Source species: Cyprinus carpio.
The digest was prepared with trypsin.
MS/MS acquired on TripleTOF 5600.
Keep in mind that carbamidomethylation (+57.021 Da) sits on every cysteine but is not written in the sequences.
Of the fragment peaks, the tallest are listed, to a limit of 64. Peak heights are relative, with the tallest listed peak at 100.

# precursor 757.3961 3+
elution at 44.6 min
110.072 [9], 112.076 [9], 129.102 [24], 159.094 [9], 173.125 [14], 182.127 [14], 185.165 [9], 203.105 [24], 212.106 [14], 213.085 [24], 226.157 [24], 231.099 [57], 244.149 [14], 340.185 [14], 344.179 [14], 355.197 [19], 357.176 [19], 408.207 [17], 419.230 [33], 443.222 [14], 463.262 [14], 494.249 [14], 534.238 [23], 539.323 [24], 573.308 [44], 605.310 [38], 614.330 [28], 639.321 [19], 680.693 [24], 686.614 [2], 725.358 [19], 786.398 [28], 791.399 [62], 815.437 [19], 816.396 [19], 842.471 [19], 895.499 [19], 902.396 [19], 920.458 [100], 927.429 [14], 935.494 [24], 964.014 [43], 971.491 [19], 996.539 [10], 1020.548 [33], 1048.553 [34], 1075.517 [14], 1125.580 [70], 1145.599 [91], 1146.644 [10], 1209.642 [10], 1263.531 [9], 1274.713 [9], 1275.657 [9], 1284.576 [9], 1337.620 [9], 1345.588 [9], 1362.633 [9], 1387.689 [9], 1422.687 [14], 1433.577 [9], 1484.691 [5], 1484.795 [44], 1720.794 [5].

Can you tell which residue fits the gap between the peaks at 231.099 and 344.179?
Here the gap is 113.080, a match for leucine or isoleucine (L/I) with its residue mass of 113.084.

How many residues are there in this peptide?
It contains 21 residues.

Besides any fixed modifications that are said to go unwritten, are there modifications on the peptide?
No.

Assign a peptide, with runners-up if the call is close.
* TELGGEKAPLEPKESVEGMLR (99%)

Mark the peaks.
y8+ 920.458; y10+ 1145.599; b11+ 1125.580; y7+ 791.399; b2+ 231.099; y10++ 573.308; y13+ 1484.795; y18++ 964.014; y5+ 605.310; y9+ 1048.553; y19++ 1020.548; b8+ 786.398; a2+ 203.105; b2-H2O+ 213.085; int. PK 226.157; y17++ 935.494; int. EPK 355.197; int. ELGG 357.176; y15++ 842.471; b3+ 344.179; int. PLE 340.185; b10+ 996.539